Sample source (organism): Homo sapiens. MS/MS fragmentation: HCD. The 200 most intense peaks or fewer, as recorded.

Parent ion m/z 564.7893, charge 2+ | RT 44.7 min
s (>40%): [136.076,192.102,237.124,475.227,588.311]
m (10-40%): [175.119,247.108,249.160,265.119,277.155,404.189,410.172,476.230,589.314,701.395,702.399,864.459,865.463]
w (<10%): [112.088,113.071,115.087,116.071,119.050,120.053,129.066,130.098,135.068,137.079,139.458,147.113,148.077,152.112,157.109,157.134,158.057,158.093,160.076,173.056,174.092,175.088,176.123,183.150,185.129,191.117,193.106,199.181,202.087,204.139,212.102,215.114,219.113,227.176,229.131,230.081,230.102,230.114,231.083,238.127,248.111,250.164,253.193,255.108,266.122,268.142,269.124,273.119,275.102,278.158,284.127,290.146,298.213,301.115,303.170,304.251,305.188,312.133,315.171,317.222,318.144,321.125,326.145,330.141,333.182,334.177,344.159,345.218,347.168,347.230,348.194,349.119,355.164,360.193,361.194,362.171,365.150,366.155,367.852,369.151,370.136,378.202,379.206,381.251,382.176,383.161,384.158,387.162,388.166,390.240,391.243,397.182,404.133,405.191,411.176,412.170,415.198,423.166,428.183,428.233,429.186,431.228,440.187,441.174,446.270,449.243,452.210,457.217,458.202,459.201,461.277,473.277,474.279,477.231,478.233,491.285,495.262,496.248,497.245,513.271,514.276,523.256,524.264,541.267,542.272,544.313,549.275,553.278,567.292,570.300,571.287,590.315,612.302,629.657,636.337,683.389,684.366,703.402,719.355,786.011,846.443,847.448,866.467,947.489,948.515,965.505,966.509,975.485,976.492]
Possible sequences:
#1 YTYLIAGGDR: near certain, 99%
Molecular formula: C51H77N13O16 | Matched intensity: 83% | Bond coverage: 9 of 9 | Taxon: Homo sapiens | Measured neutral mass: 1127.564 Da
Marked peaks:
m/z 112.088: imm(R-NH3)
m/z 129.066: int(AG)
m/z 136.076: imm(Y)
m/z 137.079: imm(Y) iso1
m/z 157.109: y1-H2O
m/z 157.134: int(IA-CO)
m/z 158.093: y1-NH3
m/z 173.056: int(GD)
m/z 175.119: y1
m/z 176.123: y1 iso1
m/z 185.129: int(IA)
m/z 199.181: int(LI-CO)
m/z 227.176: int(LI)
m/z 237.124: a2
m/z 238.127: a2 iso1
m/z 247.108: b2-H2O
m/z 248.111: b2-H2O iso1
m/z 249.160: int(YL-CO)
m/z 250.164: int(YL-CO) iso1
m/z 265.119: b2
m/z 266.122: b2 iso1
m/z 273.119: y2-NH3
m/z 277.155: int(YL)
m/z 278.158: int(YL) iso1
m/z 290.146: y2
m/z 298.213: int(LIA)
m/z 301.115: int(AGGD)
m/z 330.141: y3-NH3
m/z 347.168: y3
m/z 360.193: int(TYL-H2O)
m/z 361.194: int(TYL-H2O) iso1
m/z 378.202: int(TYL)
m/z 379.206: int(TYL) iso1
m/z 387.162: y4-NH3
m/z 388.166: y4-NH3 iso1
m/z 390.240: int(YLI)
m/z 391.243: int(YLI) iso1
m/z 404.189: y4
m/z 405.191: y4 iso1
m/z 410.172: b3-H2O
m/z 411.176: b3-H2O iso1
m/z 428.183: b3
m/z 429.186: b3 iso1
m/z 457.217: y5-H2O
m/z 458.202: y5-NH3
m/z 459.201: y5-NH3 iso1
m/z 461.277: int(YLIA)
m/z 475.227: y5
m/z 476.230: y5 iso1
m/z 477.231: y5 iso2
m/z 478.233: y5 iso3
m/z 491.285: int(TYLI)
m/z 513.271: a4
m/z 514.276: a4 iso1
m/z 523.256: b4-H2O
m/z 524.264: b4-H2O iso1
m/z 541.267: b4
m/z 542.272: b4 iso1
m/z 570.300: y6-H2O
m/z 571.287: y6-NH3
m/z 588.311: y6
m/z 589.314: y6 iso1
m/z 590.315: y6 iso2
m/z 636.337: b5-H2O
m/z 683.389: y7-H2O
m/z 684.366: y7-NH3
m/z 701.395: y7
m/z 702.399: y7 iso1
m/z 703.402: y7 iso2
m/z 846.443: y8-H2O
m/z 847.448: y8-H2O iso1
m/z 864.459: y8
m/z 865.463: y8 iso1
m/z 866.467: y8 iso2
m/z 947.489: y9-H2O
m/z 965.505: y9
m/z 966.509: y9 iso1